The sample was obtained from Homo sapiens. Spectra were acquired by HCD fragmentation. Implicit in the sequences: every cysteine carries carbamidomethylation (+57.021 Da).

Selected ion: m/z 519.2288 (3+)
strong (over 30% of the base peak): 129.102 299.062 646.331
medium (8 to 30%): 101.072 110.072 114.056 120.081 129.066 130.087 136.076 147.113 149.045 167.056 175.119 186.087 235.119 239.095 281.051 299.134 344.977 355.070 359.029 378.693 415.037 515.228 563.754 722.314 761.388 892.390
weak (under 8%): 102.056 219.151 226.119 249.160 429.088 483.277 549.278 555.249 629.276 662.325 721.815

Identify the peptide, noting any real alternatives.
[+42.0106]-AGQMPHSHQYSDR [99%]

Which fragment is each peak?
101.072 = Imm-Q, 110.072 = Imm-H, 114.056 = b1, 136.076 = Imm-Y, 175.119 = y1, 299.134 = b3, 515.228 = y8 2+, 563.754 = y9 2+, 629.276 = y10 2+, 721.815 = y12 2+, 722.314 = y12 2+ M+1, 892.390 = y7